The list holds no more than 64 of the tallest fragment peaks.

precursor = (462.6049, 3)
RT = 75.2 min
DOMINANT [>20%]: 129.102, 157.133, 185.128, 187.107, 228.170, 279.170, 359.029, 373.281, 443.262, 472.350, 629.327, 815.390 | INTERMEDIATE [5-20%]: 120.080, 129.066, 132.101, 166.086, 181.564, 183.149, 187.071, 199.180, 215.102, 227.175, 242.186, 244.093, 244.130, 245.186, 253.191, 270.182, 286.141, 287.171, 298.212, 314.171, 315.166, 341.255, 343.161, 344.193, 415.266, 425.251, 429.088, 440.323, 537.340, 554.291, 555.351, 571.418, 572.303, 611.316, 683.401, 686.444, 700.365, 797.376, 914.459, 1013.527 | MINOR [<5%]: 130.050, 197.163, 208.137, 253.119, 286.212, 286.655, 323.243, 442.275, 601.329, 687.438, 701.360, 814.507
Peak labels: y1 +L = 132.101, y2 +L = 245.186, y3 +K = 373.281, y4 +V = 472.350, y5 +V = 571.418, y5^2+ = 286.212, y6 +D = 686.444, y8 +GA = 814.507, b3 +KAS = 287.171, b4 +G = 344.193, b5 +V = 443.262, b6 +E = 572.303, b6^2+ = 286.655, b7 +G = 629.327, b7^2+ = 315.166, b8 +A = 700.365, b9 +D = 815.390, b10 +V = 914.459, b11 +V = 1013.527, y2-H2O = 227.175, b5-H2O = 425.251, b6-H2O = 554.291, b7-H2O = 611.316, b9-H2O = 797.376, a5 = 415.266, a7 = 601.329, internal GAD = 244.093, internal SGV = 244.130, internal GVE = 286.141, internal DVV = 314.171, internal VKL = 341.255, internal GVEG = 343.161, internal VVKL = 440.323
Candidate: KASGVEGADVVKLL (almost certain, 99%)
Modifications: none
Monoisotopic mass: 1384.7926 Da
Error: +0.2 ppm
Share of listed intensity explained: 44%
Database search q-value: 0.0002
Stretches of unproven order: K1-S3

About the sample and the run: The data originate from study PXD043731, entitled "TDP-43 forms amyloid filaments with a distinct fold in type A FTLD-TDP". The sample material stems from Homo sapiens. The protease used was chymotrypsin. The peptide ions were fragmented by HCD; the mass spectrometer was Orbitrap Eclipse.